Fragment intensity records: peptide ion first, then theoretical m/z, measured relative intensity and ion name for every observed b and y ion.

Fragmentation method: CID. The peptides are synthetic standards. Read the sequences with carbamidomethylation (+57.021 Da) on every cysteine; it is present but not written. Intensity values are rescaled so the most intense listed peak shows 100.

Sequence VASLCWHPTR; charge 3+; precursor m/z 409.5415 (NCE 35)
171.113,"8" b2
175.119,"1" y1
187.113,"1" y3++
255.643,"1" y4++
258.145,"1" b3
276.167,"1" y2
373.219,"2" y3
427.703,"1" b7++
428.698,"5" y6++
485.240,"4" y7++
510.278,"1" y4
528.756,"100" y8++
531.260,"1" b5
564.274,"14" y9++
696.358,"1" y5
717.339,"1" b6
856.388,"1" y6

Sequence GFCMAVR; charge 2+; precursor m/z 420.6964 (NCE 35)
175.119,"16" y1
205.097,"25" b2
274.187,"16" y2
318.651,"100" y5++
345.224,"22" y3
365.128,"50" b3
392.186,"8" y6++
476.265,"63" y4
496.168,"16" b4
567.205,"12" b5
636.296,"96" y5
666.274,"17" b6

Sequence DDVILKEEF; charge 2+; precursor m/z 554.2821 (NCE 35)
166.086,"13" y1
231.061,"10" b2
276.637,"1" y4++
295.129,"3" y2
330.130,"57" b3
333.179,"1" y5++
389.721,"1" y6++
407.221,"2" b7++
424.171,"6" y3
439.255,"6" y7++
443.214,"57" b4
471.743,"12" b8++
496.769,"1" y8++
556.298,"1" b5
665.350,"100" y5
684.393,"4" b6
778.435,"76" y6
813.435,"10" b7
877.503,"13" y7
942.478,"51" b8
992.530,"1" y8

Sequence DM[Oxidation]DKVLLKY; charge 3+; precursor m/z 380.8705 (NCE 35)
182.081,"19" y1
212.134,"4" y3++
253.599,"6" b4++
263.070,"10" b2
268.676,"42" y4++
303.134,"5" b5++
310.176,"37" y2
318.210,"7" y5++
359.676,"84" b6++
416.218,"2" b7++
423.260,"100" y3
439.771,"31" y7++
480.265,"3" b8++
506.192,"29" b4
513.289,"3" y8++
536.344,"59" y4
605.260,"41" b5
635.413,"2" y5
718.344,"3" b6
831.428,"2" b7

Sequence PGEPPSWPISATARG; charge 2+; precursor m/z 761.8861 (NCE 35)
232.140,"1" y2
284.124,"2" b3
303.178,"1" y3
338.193,"1" y7++
381.177,"2" b4
386.719,"1" y8++
404.225,"1" y4
475.262,"1" y5
478.230,"2" b5
523.275,"1" y10++
562.294,"3" y6
565.262,"2" b6
571.801,"3" y11++
620.328,"100" y12++
675.378,"1" y7
684.849,"1" y13++
713.360,"1" y14++
724.370,"3" b14++
751.341,"7" b7
772.431,"22" y8
848.394,"1" b8
958.510,"4" y9
961.478,"1" b9
1045.542,"2" y10
1048.510,"1" b10
1119.547,"1" b11
1142.595,"6" y11
1220.595,"1" b12
1239.648,"8" y12
1291.632,"1" b13
1368.691,"1" y13
1425.712,"1" y14

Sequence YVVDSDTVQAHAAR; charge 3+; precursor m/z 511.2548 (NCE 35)
159.100,"1" y3++
175.119,"1" y1
246.156,"1" y2
263.139,"15" b2
263.148,"15" y5++
317.193,"1" y3
327.178,"1" y6++
362.207,"2" b3
376.712,"1" y7++
427.236,"2" y8++
454.252,"1" y4
477.234,"1" b4
484.749,"1" y9++
525.289,"1" y5
528.265,"5" y10++
564.266,"1" b5
585.779,"15" y11++
608.286,"1" b11++
635.313,"100" y12++
653.348,"1" y6
679.293,"1" b6
679.323,"1" b13++
684.847,"3" y13++
752.416,"1" y7
780.341,"1" b7
853.464,"1" y8
879.409,"1" b8
1055.523,"1" y10
1078.505,"1" b10

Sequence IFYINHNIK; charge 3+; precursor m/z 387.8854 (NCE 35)
130.602,"1" y2++
147.113,"1" y1
187.624,"1" y3++
256.153,"1" y4++
261.160,"12" b2
369.716,"2" y6++
374.240,"1" y3
424.223,"1" b3
451.730,"100" b7++
508.272,"1" b8++
511.299,"1" y4
537.307,"1" b4
625.342,"3" y5
651.350,"1" b5
738.426,"1" y6
788.409,"1" b6
901.489,"1" y7
902.452,"1" b7

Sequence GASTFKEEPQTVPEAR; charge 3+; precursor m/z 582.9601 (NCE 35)
175.119,"1" y1
188.103,"1" y3++
216.098,"1" b3
236.629,"3" y4++
246.156,"4" y2
286.164,"1" y5++
317.146,"1" b4
336.687,"1" y6++
361.179,"1" b7++
375.199,"1" y3
400.717,"1" y7++
449.243,"19" y8++
464.214,"2" b5
472.251,"66" y4
474.227,"3" b9++
513.764,"1" y9++
538.256,"8" b10++
571.320,"100" y5
578.286,"1" y10++
588.780,"3" b11++
592.309,"2" b6
638.314,"24" b12++
642.333,"4" y11++
672.367,"11" y6
686.841,"1" b13++
715.867,"8" y12++
721.352,"1" b7
751.362,"1" b14++
766.391,"6" y13++
786.881,"1" b15++
809.907,"7" y14++
845.426,"1" y15++
850.394,"13" b8
897.479,"1" y8
947.447,"1" b9
1026.521,"1" y9
1075.505,"1" b10
1176.553,"1" b11
1275.622,"1" b12

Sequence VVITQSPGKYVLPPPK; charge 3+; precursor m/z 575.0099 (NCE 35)
171.113,"2" y3++
199.144,"5" b2
219.639,"1" y4++
244.166,"1" y2
276.181,"1" y5++
312.228,"1" b3
325.715,"1" y6++
341.218,"1" y3
407.247,"1" y7++
413.276,"1" b4
438.271,"6" y4
455.771,"1" b9++
471.295,"1" y8++
499.805,"1" y9++
537.303,"2" b10++
541.334,"1" b5
548.332,"1" y10++
551.355,"5" y5
586.837,"3" b11++
591.848,"2" y11++
628.366,"1" b6
643.379,"5" b12++
650.424,"1" y6
655.877,"2" y12++
691.906,"1" b13++
706.401,"14" y13++
725.419,"1" b7
740.432,"1" b14++
762.943,"100" y14++
782.441,"1" b8
812.477,"3" y15++
813.487,"1" y7
910.536,"1" b9
941.582,"1" y8
998.603,"1" y9
1073.599,"1" b10
1095.656,"1" y10
1172.667,"1" b11
1182.688,"1" y11
1285.751,"1" b12
1411.794,"1" y13

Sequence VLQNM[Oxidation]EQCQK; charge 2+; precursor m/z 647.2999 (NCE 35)
213.160,"8" b2
275.171,"4" y2
341.218,"15" b3
435.202,"30" y3
541.224,"100" y8++
563.261,"23" y4
597.766,"15" y9++
602.297,"33" b5
692.303,"12" y5
731.339,"14" b6
839.339,"15" y6
859.398,"14" b7
953.382,"45" y7
1019.428,"3" b8
1081.440,"12" y8
1147.487,"12" b9
1194.524,"2" y9

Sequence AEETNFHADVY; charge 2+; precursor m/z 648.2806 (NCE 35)
182.081,"2" y1
201.087,"9" b2
281.150,"14" y2
302.640,"1" y5++
330.130,"6" b3
396.177,"1" y3
415.177,"1" b7++
431.177,"5" b4
467.214,"4" y4
508.209,"9" b9++
545.220,"6" b5
557.744,"100" b10++
604.273,"14" y5
612.762,"4" y10++
692.289,"5" b6
751.341,"18" y6
829.348,"11" b7
865.384,"16" y7
900.385,"6" b8
966.432,"24" y8
1015.412,"41" b9
1095.474,"37" y9
1114.480,"85" b10
1224.517,"1" y10

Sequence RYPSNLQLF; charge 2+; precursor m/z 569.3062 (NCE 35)
166.086,"2" y1
279.170,"11" y2
309.653,"1" b5++
320.172,"4" b2
366.195,"2" b6++
407.229,"3" y3
417.224,"1" b3
430.225,"8" b7++
486.767,"100" b8++
504.257,"1" b4
520.313,"1" y4
618.299,"2" b5
634.356,"1" y5
721.388,"1" y6
731.383,"5" b6
818.441,"4" y7
859.442,"23" b7
972.526,"7" b8

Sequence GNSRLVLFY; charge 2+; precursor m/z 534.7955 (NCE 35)
172.072,"1" b2
182.081,"34" y1
259.104,"1" b3
329.150,"79" y2
370.724,"1" b7++
415.205,"2" b4
442.234,"34" y3
444.259,"100" b8++
449.263,"1" y7++
506.285,"7" y8++
528.289,"5" b5
541.302,"1" y4
627.357,"61" b6
654.386,"2" y5
740.441,"99" b7
810.487,"1" y6
887.510,"99" b8
897.519,"2" y7

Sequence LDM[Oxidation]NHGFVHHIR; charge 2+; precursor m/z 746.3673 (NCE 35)
229.118,"1" b2
288.203,"10" y2
376.154,"2" b3
416.176,"5" b7++
425.262,"40" y3
465.711,"1" b8++
490.197,"4" b4
501.773,"19" y8++
534.240,"5" b9++
562.321,"44" y4
627.255,"17" b5
632.312,"100" y10++
659.311,"3" b11++
661.389,"30" y5
684.277,"21" b6
808.458,"17" y6
831.345,"17" b7
865.479,"64" y7
930.414,"22" b8
1002.538,"23" y8
1067.473,"18" b9
1116.581,"4" y9
1204.532,"10" b10
1317.616,"10" b11